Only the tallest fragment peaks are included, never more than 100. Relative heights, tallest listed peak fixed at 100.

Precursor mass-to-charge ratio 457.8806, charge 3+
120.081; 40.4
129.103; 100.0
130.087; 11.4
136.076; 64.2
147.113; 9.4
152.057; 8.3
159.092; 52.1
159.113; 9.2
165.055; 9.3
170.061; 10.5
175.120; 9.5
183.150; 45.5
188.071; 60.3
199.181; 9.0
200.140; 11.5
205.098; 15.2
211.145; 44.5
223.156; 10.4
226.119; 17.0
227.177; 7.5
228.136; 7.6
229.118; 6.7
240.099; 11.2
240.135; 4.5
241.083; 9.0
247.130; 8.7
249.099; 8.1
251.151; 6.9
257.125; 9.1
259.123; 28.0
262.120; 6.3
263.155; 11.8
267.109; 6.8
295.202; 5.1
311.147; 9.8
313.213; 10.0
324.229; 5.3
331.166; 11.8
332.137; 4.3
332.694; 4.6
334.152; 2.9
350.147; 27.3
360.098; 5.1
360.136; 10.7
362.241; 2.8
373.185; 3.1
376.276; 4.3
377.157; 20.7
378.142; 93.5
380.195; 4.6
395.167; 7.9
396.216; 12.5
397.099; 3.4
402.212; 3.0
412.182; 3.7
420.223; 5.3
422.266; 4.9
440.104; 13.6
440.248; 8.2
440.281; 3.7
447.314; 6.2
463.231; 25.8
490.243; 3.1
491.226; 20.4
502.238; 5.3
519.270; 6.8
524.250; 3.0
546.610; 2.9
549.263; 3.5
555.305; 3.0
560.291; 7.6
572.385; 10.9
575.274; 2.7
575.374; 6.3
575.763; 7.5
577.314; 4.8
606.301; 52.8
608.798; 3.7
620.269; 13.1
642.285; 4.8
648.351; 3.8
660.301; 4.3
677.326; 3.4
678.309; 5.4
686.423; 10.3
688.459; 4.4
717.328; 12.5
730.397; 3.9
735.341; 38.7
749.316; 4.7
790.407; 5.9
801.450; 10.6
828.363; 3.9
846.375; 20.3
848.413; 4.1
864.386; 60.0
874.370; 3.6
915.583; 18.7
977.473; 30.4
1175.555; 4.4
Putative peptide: QEHIEESRTGW, very high, 99%
Formula: C58H86N18O21; Precursor error: -1.1 ppm; Intensity explained: 36%; Source protein: Prolyl endopeptidase FAP (FAP, Q12884)
Assignments: 378.142 (b3-NH3) | 864.386 (y7) | 606.301 (y5) | 159.092 (W immonium) | 735.341 (y6) | 977.473 (y8) | 377.157 (b3-H2O) | 491.226 (b4-NH3) | 846.375 (y7-H2O) | 205.098 (y1) | 620.269 (b5-NH3) | 717.328 (y6-H2O) | 240.099 (b2-H2O) | 241.083 (b2-NH3) | 395.167 (b3) | 575.763 (b10-NH3(2+)) | 519.270 (y4) | 262.120 (y2) | 502.238 (y4-NH3) | 749.316 (b6-NH3) | 380.195 (internal-EHI) | 549.263 (y9-NH3(2+)) | 373.185 (internal-ESR) | 490.243 (b4-H2O) | 402.212 (internal-SRTG) | 575.274 (b10-H2O(2+))

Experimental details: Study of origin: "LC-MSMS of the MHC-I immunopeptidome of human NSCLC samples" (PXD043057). The biological source of the sample is Homo sapiens. Recorded for this sample: material: lung tumor tissue; clinical group: non-small cell lung carcinoma; extract: MHC class I immunoprecipitation (W6/32), eluted peptides. Enzyme field: none; sample not digested. Instrument | orbitrap.